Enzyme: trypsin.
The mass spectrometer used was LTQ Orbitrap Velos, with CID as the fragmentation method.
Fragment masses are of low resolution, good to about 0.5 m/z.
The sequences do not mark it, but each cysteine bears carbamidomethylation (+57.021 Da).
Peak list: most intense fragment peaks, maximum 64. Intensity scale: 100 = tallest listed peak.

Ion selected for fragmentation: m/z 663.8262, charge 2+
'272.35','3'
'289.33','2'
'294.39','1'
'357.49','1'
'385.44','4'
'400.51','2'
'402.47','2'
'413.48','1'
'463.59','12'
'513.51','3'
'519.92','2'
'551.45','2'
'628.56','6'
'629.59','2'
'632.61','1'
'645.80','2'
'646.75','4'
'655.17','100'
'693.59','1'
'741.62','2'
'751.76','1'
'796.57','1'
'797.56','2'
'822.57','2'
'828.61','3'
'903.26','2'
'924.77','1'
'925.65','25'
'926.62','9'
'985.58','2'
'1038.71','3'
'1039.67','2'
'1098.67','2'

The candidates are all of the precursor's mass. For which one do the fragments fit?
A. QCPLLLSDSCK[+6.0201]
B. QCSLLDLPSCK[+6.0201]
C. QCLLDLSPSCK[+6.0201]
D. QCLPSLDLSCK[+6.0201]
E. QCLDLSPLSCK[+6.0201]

(D)
The b and y ions that match come to 5 for A, 4 for B, 7 for C, 11 for D and 8 for E.

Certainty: confident
Labelled peaks: 400.51: y3 +SCK[+6.0201], 513.51: y4 +L, 628.56: y5 +D, 828.61: y7 +SL, 925.65: y8 +P, 463.59: y8²⁺, 1038.71: y9 +L, 289.33: b2 +QC, 402.47: b3 +L, 272.35: b2-NH3, 385.44: b3-NH3, 796.57: b7-H2O, 655.17: parent-H2O²⁺, 629.59: y5 isotope, 926.62: y8 isotope, 1039.67: y9 isotope